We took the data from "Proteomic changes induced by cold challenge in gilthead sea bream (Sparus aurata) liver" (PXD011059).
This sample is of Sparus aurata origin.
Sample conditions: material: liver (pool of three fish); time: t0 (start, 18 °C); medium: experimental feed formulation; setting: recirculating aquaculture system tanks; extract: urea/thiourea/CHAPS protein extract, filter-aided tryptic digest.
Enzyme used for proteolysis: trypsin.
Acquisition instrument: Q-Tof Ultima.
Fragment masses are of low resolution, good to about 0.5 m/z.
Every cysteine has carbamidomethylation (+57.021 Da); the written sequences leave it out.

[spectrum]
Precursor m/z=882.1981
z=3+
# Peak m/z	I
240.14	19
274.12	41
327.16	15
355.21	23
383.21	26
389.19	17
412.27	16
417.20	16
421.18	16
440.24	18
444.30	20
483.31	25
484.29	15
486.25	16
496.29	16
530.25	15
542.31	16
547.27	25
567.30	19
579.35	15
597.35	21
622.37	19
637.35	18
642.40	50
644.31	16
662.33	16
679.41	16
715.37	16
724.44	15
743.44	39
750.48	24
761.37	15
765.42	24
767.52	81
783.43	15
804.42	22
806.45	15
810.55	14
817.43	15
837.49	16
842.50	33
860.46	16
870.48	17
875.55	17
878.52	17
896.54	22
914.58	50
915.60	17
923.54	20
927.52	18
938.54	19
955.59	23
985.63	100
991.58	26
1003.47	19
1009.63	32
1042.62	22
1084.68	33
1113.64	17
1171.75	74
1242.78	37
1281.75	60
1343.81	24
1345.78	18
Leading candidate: LGALQLLTAGAIAGIPAASLVTPADVIK (prob. 90%)
Modifications: none
Chemical formula: C121H210N30O35
Precursor mass error: +5.7 ppm
Source protein: Solute carrier family 25 member 12 (SLC25A12, A0A671Z375)
Organism: Sparus aurata
Precursor neutral mass: 2643.572 Da
Residues the ladder does not order: L1-L4, L6-T8, A9-G10, I12-I15, P16-A17, P23-K28
Labelled peaks: y13 = 1281.75, y6 = 642.40, y7 = 743.44, y8 = 842.50, b11 = 1009.63, b11-H2O = 991.58, b5 = 483.31, b4 = 355.21, y9 = 955.59, y10 = 1042.62, b10 = 938.54, b15-H2O = 1345.78, y11 = 1113.64, b6-NH3 = 579.35, b8 = 810.55